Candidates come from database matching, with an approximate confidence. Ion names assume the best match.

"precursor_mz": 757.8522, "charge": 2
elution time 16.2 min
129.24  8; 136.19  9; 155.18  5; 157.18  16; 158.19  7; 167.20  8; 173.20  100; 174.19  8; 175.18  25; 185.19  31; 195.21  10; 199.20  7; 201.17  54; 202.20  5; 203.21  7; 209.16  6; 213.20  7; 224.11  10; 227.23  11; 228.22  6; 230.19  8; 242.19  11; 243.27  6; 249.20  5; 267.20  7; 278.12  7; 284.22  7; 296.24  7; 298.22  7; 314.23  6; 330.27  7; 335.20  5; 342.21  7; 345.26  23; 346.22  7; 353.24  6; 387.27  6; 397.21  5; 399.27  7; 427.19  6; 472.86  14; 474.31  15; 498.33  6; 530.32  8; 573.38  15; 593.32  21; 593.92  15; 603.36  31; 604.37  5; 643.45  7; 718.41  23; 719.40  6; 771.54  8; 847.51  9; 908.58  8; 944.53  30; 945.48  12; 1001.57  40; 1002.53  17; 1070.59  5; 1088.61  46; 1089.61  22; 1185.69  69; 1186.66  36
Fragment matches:
175.18 → y1
345.26 → y3
474.31 → y4
603.36 → y5
718.41 → y6
847.51 → y7
944.53 → y8
472.86 → y8++
1001.57 → y9
1088.61 → y10
1185.69 → y11
593.32 → y11++
201.17 → b2
330.27 → b3
427.19 → b4
157.18 → y1-H2O
1070.59 → y10-H2O
173.20 → a2
399.27 → a4
604.37 → y5 isotope
719.40 → y6 isotope
945.48 → y8 isotope
1002.53 → y9 isotope
1089.61 → y10 isotope
1186.66 → y11 isotope
Candidate sequences:
#1 SLEPSGPEDEEGIR [99%]
Modified residues: none; Formula: C62H99N17O27; Intensity explained: 67%; Cleavages seen: 11 of 13; From protein: palmitoyl-protein hydrolase (409201, A0A7M7R705); Position in protein: 72-85; Observed mass: 1513.690 Da; Order not fixed by the main ion series: S1-L2, G12-I13

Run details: Origin (species): Apis mellifera. Conditions of this sample: material: hemocytes; extract: cell-surface tryptic shaving peptides. Protease used: trypsin. Instrument: Orbitrap Exploris 240, HCD. MS2 resolution: low (0.5 m/z tolerance).